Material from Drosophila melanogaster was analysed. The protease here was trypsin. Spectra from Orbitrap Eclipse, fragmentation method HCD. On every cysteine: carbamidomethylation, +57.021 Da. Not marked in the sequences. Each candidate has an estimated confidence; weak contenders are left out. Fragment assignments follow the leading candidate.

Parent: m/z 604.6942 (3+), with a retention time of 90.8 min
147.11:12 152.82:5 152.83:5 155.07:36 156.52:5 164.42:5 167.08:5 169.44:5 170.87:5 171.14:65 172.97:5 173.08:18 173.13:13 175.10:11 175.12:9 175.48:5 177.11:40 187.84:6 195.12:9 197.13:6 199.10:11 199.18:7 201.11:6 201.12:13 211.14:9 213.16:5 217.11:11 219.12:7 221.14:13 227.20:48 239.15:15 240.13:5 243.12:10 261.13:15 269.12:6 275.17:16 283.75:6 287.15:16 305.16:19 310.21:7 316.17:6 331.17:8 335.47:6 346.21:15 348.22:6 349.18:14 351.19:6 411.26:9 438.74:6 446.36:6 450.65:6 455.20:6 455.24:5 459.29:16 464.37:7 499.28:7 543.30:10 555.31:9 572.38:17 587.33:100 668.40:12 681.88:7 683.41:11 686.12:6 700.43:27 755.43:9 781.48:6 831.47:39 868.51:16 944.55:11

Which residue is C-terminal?
K (lysine).

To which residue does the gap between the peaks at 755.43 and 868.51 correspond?
The peaks are 113.08 apart, matching leucine or isoleucine (L/I) with residue mass 113.08.

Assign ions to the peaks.
147.11	y1
275.17	y3
346.21	y4
459.29	y5
572.38	y6
700.43	y7
831.47	y8
944.55	y9
201.12	b2
411.26	b4
755.43	b8
868.51	b9
683.41	y7-NH3
173.13	a2
310.21	internal PIV
555.31	internal PIVTSG

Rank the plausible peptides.
ISPIVTSGLIMQLLAGAK 0.99

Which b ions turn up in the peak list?
b2, b4, b8 and b9.

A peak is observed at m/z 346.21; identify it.
m/z 346.21 is identified as y4, representing the last 4 residues (AGAK), charge 1+.

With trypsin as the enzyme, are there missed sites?
None.

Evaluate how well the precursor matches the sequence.
Calc. m/z 604.6936, error +1.0 ppm.